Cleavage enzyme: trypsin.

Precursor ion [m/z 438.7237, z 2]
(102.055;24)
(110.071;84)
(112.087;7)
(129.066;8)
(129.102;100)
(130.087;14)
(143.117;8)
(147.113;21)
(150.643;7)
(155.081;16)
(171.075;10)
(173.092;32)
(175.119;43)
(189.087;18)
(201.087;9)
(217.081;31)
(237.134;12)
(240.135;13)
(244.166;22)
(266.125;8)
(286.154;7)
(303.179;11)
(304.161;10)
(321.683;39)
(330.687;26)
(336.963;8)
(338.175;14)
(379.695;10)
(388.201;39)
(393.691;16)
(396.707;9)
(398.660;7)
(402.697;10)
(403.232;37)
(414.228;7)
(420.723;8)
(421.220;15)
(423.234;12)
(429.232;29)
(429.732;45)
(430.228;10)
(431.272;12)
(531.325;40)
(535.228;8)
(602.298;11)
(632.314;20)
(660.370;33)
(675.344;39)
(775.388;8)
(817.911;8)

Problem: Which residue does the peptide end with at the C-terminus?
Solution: The residue is arginine (R).

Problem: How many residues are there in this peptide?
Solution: Length: 7 residues.

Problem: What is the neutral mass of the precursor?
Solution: Applying (m/z − 1.00728) × 2 yields 875.433 Da.

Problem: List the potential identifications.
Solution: TDEKVER (99%)

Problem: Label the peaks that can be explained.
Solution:
102.055 immonium E
112.087 immonium R-NH3
175.119 y1
189.087 a2
217.081 b2
286.154 y2-H2O
304.161 y2
321.683 y5-H2O²⁺
330.687 y5²⁺
379.695 y6-NH3²⁺
388.201 y6²⁺
403.232 y3
531.325 y4
660.370 y5
775.388 y6